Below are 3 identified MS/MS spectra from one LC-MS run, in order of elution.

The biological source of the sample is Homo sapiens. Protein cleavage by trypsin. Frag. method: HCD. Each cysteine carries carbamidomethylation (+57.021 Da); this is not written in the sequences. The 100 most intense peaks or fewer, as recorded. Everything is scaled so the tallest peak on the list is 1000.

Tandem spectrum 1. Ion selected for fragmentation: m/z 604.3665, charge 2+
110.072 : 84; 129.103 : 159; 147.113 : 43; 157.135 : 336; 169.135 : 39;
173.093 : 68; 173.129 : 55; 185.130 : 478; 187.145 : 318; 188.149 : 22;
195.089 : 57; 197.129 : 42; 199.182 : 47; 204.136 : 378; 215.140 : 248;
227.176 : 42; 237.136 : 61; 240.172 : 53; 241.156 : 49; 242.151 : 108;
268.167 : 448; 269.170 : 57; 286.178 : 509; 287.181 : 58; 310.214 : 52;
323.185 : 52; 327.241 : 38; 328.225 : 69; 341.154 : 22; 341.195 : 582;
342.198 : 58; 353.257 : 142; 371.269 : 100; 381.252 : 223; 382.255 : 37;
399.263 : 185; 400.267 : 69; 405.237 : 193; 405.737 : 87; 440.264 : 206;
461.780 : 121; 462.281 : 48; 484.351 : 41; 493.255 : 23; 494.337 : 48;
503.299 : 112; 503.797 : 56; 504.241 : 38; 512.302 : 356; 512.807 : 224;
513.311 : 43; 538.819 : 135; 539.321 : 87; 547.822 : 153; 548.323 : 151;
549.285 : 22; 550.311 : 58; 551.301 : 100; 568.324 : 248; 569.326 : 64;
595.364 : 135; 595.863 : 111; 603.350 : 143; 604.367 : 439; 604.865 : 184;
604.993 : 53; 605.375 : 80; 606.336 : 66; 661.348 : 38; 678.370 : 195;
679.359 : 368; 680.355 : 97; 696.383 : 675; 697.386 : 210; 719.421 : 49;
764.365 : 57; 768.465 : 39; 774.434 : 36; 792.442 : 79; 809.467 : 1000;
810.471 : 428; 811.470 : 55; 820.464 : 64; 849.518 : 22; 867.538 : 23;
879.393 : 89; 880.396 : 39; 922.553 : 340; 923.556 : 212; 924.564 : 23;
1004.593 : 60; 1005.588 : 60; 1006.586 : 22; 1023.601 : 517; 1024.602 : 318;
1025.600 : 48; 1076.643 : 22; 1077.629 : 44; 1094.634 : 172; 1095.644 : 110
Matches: {"IATLLQQVHGK": "99%"}
Modifications: none
Intensity explained: 89%
Peak assignments: [(110.072, "Imm-H"), (129.103, "y1-H2O"), (147.113, "y1"), (157.135, "a2"), (173.093, "AT internal"), (185.130, "b2"), (187.145, "TL-CO internal"), (188.149, "TL-CO internal isotope"), (195.089, "HG internal"), (197.129, "TL-H2O internal"), (199.182, "LL-CO internal"), (204.136, "y2"), (215.140, "TL internal"), (227.176, "LL internal"), (237.136, "VH internal"), (242.151, "LQ internal"), (268.167, "b3-H2O"), (269.170, "b3-H2O isotope"), (286.178, "b3"), (287.181, "b3 isotope"), (310.214, "TLL-H2O internal"), (323.185, "y3-H2O"), (328.225, "TLL internal"), (341.195, "y3"), (342.198, "y3 isotope"), (371.269, "a4"), (381.252, "b4-H2O"), (382.255, "b4-H2O isotope"), (399.263, "b4"), (400.267, "b4 isotope"), (405.237, "y7++"), (405.737, "y7++ isotope"), (440.264, "y4"), (461.780, "y8++"), (462.281, "y8++ isotope"), (493.255, "QQVH internal"), (494.337, "b5-H2O"), (503.299, "y9-H2O++"), (503.797, "y9-H2O++ isotope"), (512.302, "y9++"), (512.807, "y9++ isotope"), (513.311, "y9++ 2nd isotope"), (538.819, "y10-H2O++"), (539.321, "y10-H2O++ isotope"), (547.822, "y10++"), (548.323, "y10++ isotope"), (551.301, "y5-NH3"), (568.324, "y5"), (569.326, "y5 isotope"), (595.364, "precursor-H2O++"), (595.863, "precursor-H2O++ isotope"), (604.367, "precursor++"), (604.865, "precursor++ isotope"), (679.359, "y6-NH3"), (696.383, "y6"), (697.386, "y6 isotope"), (768.465, "b7"), (792.442, "y7-NH3"), (809.467, "y7"), (810.471, "y7 isotope"), (811.470, "y7 2nd isotope"), (849.518, "b8-H2O"), (867.538, "b8"), (922.553, "y8"), (923.556, "y8 isotope"), (924.564, "y8 2nd isotope"), (1004.593, "b9"), (1005.588, "y9-H2O"), (1006.586, "y9-H2O isotope"), (1023.601, "y9"), (1024.602, "y9 isotope"), (1025.600, "y9 2nd isotope"), (1094.634, "y10"), (1095.644, "y10 isotope")]

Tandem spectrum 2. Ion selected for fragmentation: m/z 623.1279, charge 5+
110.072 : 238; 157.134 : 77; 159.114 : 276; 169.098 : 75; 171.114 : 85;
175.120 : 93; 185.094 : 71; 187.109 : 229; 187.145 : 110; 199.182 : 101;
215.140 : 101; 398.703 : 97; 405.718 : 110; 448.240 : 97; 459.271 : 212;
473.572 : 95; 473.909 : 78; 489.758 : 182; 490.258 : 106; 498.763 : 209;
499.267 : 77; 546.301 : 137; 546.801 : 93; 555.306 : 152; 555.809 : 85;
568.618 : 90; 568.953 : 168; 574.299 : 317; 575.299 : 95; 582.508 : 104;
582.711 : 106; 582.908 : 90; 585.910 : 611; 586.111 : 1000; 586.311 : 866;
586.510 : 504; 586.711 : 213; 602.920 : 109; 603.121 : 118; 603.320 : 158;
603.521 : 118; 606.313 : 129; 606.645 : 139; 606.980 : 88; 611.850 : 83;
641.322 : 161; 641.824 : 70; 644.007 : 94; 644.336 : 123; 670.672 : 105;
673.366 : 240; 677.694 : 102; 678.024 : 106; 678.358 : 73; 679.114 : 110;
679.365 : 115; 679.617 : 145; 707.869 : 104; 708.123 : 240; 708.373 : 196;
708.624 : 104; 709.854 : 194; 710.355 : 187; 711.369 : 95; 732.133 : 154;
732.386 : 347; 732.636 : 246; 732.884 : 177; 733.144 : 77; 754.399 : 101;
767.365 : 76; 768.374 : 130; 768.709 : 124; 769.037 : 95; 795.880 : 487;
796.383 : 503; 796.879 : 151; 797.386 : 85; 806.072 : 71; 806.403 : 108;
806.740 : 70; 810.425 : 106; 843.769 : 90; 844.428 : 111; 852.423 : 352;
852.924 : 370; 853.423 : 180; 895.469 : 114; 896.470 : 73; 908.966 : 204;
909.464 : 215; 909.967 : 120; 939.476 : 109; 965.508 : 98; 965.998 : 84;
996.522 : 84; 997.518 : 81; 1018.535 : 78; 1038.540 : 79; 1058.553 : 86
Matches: {"VSPDGTRTPAVTLLLGDHGWVEHVDNGIR": "99%"}
Modifications: none
Intensity explained: 62%
Peak assignments: [(110.072, "Imm-H"), (159.114, "a2"), (169.098, "b2-H2O"), (175.120, "y1"), (187.109, "b2"), (398.703, "b8-H2O++"), (405.718, "y7++"), (459.271, "y4"), (473.572, "y12+++"), (473.909, "y12+++ isotope"), (568.618, "y15+++"), (568.953, "y15+++ isotope"), (574.299, "y5"), (575.299, "y5 isotope"), (585.910, "y27^5"), (586.111, "y27^5 isotope"), (586.311, "y27^5 2nd isotope"), (586.510, "y27^5 3rd isotope"), (603.320, "y28^5"), (603.521, "y28^5 isotope"), (606.313, "y16+++"), (606.645, "y16+++ isotope"), (606.980, "y16+++ 2nd isotope"), (641.322, "y11++"), (641.824, "y11++ isotope"), (644.007, "y17+++"), (644.336, "y17+++ isotope"), (673.366, "y6"), (677.694, "y18+++"), (678.024, "y18+++ isotope"), (678.358, "y18+++ 2nd isotope"), (709.854, "y12++"), (710.355, "y12++ isotope"), (767.365, "y13++"), (795.880, "y14++"), (796.383, "y14++ isotope"), (796.879, "y14++ 2nd isotope"), (797.386, "y14++ 3rd isotope"), (810.425, "y7"), (852.423, "y15++"), (852.924, "y15++ isotope"), (853.423, "y15++ 2nd isotope"), (908.966, "y16++"), (909.464, "y16++ isotope"), (909.967, "y16++ 2nd isotope"), (939.476, "y8"), (965.508, "y17++"), (1038.540, "y9")]

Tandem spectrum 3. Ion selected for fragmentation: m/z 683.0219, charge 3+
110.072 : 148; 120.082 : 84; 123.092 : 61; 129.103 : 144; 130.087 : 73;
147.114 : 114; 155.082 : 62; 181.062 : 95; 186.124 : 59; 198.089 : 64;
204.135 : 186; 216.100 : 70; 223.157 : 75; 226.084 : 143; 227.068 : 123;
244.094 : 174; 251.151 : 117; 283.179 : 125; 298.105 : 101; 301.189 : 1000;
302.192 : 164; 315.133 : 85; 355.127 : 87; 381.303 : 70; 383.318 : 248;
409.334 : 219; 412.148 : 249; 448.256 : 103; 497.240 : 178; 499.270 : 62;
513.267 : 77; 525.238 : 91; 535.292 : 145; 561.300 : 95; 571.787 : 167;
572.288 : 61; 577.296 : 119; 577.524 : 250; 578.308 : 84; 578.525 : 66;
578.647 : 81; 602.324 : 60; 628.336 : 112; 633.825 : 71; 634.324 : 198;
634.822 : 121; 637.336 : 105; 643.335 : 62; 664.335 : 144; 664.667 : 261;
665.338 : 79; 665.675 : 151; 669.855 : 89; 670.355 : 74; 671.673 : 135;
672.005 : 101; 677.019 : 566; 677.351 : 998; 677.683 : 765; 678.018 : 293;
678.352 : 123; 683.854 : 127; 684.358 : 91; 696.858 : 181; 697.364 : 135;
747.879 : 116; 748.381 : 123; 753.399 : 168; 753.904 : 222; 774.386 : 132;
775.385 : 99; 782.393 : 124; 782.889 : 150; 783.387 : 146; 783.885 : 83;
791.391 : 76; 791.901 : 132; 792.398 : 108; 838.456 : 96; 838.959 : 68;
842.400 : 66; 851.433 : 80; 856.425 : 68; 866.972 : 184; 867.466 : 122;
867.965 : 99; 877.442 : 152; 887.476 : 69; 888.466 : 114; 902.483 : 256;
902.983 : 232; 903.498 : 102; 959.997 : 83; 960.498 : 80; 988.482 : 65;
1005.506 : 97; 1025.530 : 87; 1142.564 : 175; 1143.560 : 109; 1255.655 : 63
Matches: {"QDAGGILHIHQNVESFPGK": "99%"}
Modifications: none
Intensity explained: 75%
Peak assignments: [(110.072, "Imm-H"), (120.082, "Imm-F"), (129.103, "y1-H2O"), (130.087, "y1-NH3"), (147.114, "y1"), (155.082, "PG internal"), (186.124, "y2-H2O"), (204.135, "y2"), (216.100, "a2"), (223.157, "LH-CO internal"), (226.084, "b2-H2O"), (227.068, "b2-NH3"), (244.094, "b2"), (251.151, "LH internal"), (283.179, "y3-H2O"), (298.105, "b3-NH3"), (301.189, "y3"), (302.192, "y3 isotope"), (315.133, "b3"), (355.127, "b4-NH3"), (412.148, "b5-NH3"), (448.256, "y4"), (513.267, "b10-NH3++"), (525.238, "b6-NH3"), (535.292, "y5"), (571.787, "y10++"), (572.288, "y10++ isotope"), (577.296, "b11-NH3++"), (628.336, "y11++"), (633.825, "b12-H2O++"), (634.324, "b12-NH3++"), (634.822, "b12-NH3++ isotope"), (637.336, "b7-H2O"), (664.335, "y6"), (665.338, "y6 isotope"), (677.019, "precursor-H2O+++"), (677.351, "precursor-NH3+++"), (677.683, "precursor-NH3+++ isotope"), (678.018, "precursor-NH3+++ 2nd isotope"), (678.352, "precursor-NH3+++ 3rd isotope"), (696.858, "y12++"), (697.364, "y12++ isotope"), (747.879, "b14-H2O++"), (748.381, "b14-NH3++"), (753.399, "y13++"), (753.904, "y13++ isotope"), (774.386, "b8-H2O"), (775.385, "b8-H2O isotope"), (791.391, "b15-H2O++"), (838.456, "y15++"), (838.959, "y15++ isotope"), (866.972, "y16++"), (867.466, "y16++ isotope"), (867.965, "y16++ 2nd isotope"), (877.442, "y8"), (887.476, "b9-H2O"), (888.466, "b9-NH3"), (902.483, "y17++"), (902.983, "y17++ isotope"), (959.997, "y18++"), (960.498, "y18++ isotope"), (988.482, "y9-NH3"), (1005.506, "y9"), (1025.530, "b10-NH3"), (1142.564, "y10"), (1143.560, "y10 isotope"), (1255.655, "y11")]